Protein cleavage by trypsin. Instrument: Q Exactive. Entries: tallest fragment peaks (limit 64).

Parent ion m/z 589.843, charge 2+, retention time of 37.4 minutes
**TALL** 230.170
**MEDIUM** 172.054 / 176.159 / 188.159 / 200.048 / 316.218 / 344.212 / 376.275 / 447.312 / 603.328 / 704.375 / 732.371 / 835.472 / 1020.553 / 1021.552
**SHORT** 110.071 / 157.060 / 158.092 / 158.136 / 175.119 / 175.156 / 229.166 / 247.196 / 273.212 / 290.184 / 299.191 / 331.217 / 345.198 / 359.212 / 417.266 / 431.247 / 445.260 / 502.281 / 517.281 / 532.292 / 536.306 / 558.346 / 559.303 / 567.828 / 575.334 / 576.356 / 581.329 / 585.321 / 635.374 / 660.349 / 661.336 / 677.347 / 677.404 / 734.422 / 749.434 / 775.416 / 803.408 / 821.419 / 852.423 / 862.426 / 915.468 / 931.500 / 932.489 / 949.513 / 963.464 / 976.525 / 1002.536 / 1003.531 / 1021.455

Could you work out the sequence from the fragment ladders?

A neutral mass of 1177.671 Da follows from the precursor at m/z 589.843 with charge 2+.

y ladder, read from the C-terminal end, beginning with water plus a proton (19.018):
y1 376.275: +357.257 = K(+229.16)
y2 447.312: +71.037 = A
y3 576.356: +129.044 = E
y4 677.404: +101.048 = T
y5 734.422: +57.018 = G
y6 835.472: +101.050 = T
Gap from the last y ion to MH+: 343.21 = N with the terminal +229.16

b series, N-terminal end first, starting from the mass of a proton (1.007):
b1 344.212: +343.205 = N with the terminal +229.16
b2 445.260: +101.048 = T
b3 502.281: +57.021 = G
b4 603.328: +101.047 = T
b5 732.371: +129.043 = E
b6 803.408: +71.037 = A
Remainder from the last b ion to MH+ minus water: 357.26 = K(+229.16)

We match the spectrum to (+229.16)-NTGTEAK(+229.16), calculated mass 1177.671 Da.

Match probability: 0.99
Identified fragments: 230.170 intact tag, 376.275 y1+, 344.212 b1+, 447.312 y2+, 732.371 b5+, 316.218 a1+, 835.472 y6+, 704.375 a5+, 603.328 b4+, 803.408 b6+, 734.422 y5+, 576.356 y3+, 417.266 a2+, 445.260 b2+, 575.334 a4+, 677.404 y4+, 502.281 b3+, 581.329 precursor-NH3++, 585.321 b4-H2O+, 775.416 a6+, 558.346 y3-H2O+